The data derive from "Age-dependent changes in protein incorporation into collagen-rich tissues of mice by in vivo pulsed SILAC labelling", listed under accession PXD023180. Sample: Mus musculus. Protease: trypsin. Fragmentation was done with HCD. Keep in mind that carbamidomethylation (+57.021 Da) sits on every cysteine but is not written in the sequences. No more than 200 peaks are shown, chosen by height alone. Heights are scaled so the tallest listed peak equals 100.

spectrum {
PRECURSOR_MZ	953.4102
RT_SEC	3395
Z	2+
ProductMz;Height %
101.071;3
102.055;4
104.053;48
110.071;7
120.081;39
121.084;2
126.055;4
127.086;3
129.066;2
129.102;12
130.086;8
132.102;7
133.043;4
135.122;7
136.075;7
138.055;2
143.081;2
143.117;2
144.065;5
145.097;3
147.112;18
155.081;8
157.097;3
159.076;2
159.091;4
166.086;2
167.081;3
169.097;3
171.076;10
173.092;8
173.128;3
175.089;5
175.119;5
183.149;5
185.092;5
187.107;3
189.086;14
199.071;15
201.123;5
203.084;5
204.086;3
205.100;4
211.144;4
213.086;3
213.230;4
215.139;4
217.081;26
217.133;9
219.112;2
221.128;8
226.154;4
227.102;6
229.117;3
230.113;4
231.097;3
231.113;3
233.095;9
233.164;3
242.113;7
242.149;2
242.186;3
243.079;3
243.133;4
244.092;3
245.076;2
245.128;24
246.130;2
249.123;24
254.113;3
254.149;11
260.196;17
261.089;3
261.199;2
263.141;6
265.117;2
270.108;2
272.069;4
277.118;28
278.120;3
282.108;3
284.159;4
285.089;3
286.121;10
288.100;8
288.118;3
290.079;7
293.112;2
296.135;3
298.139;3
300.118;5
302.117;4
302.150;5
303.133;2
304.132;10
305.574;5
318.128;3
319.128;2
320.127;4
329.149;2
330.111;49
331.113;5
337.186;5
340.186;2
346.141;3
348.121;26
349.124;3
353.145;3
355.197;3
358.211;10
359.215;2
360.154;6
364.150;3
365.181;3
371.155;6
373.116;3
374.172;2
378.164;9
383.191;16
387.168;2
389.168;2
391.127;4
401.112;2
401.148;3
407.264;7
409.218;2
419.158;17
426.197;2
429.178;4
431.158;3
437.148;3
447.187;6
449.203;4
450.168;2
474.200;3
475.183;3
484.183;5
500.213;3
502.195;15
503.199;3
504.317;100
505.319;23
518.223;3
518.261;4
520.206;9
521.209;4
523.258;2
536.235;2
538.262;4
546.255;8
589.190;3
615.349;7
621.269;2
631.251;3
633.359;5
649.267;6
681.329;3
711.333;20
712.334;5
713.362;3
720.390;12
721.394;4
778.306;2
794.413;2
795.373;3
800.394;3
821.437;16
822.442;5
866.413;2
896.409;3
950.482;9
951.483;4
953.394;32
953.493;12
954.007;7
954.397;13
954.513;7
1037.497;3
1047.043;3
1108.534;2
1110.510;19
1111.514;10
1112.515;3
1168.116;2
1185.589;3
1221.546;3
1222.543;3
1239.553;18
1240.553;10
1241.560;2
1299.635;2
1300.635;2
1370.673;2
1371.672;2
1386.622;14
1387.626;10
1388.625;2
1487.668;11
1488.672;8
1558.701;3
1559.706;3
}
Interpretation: DTMATFECETSEPFIK 90%
Formula: C82H124N18O30S2; Error: -6.0 ppm; Bond coverage: 14 of 15; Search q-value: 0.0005; Precursor neutral mass: 1904.806 Da
Fragment matches:
102.055: imm E
104.053: imm M
120.081: imm F
121.084: imm F 13C
129.102: y(1)-H2O
130.086: y(1)-NH3
133.043: imm C(cam)
145.097: int. AT-CO
147.112: y(1)
155.081: int. AT-H2O
173.092: int. AT
175.089: int. MA-CO
189.086: a(2)
199.071: b(2)-H2O
203.084: int. MA
205.100: int. TM-CO
213.086: int. ET-H2O
217.081: b(2)
217.133: int. PF-CO
221.128: int. TF-CO
227.102: int. EP
231.097: int. ET
231.113: int. TF-H2O
233.095: int. TM
242.186: y(2)-H2O
245.128: int. PF
246.130: int. PF 13C
249.123: int. TF
260.196: y(2)
261.199: y(2) 13C
272.069: int. EC-H2O
277.118: int. FE
278.120: int. FE 13C
286.121: int. TMA-H2O
290.079: int. EC
300.118: int. ETS-H2O
304.132: int. TMA
318.128: int. ETS
320.127: a(3)
330.111: b(3)-H2O
331.113: b(3)-H2O 13C
348.121: b(3)
349.124: b(3) 13C
358.211: int. PFI
359.215: int. PFI 13C
360.154: int. TFE-H2O
373.116: int. CET-H2O
374.172: int. EPF
378.164: int. TFE
391.127: int. CET
401.148: b(4)-H2O
407.264: y(3)
419.158: b(4)
437.148: int. FEC
449.203: int. ATFE
502.195: b(5)-H2O
503.199: b(5)-H2O 13C
504.317: y(4)
505.319: y(4) 13C
520.206: b(5)
521.209: b(5) 13C
615.349: y(5)-H2O
633.359: y(5)
649.267: b(6)-H2O
720.390: y(6)
721.394: y(6) 13C
778.306: b(7)-H2O
821.437: y(7)
822.442: y(7) 13C
950.482: y(8)
951.483: y(8) 13C
1110.510: y(9)
1111.514: y(9) 13C
1112.515: y(9) 13C2
1221.546: y(10)-H2O
1222.543: y(10)-H2O 13C
1239.553: y(10)
1240.553: y(10) 13C
1241.560: y(10) 13C2
1386.622: y(11)
1387.626: y(11) 13C
1388.625: y(11) 13C2
1487.668: y(12)
1488.672: y(12) 13C
1558.701: y(13)
1559.706: y(13) 13C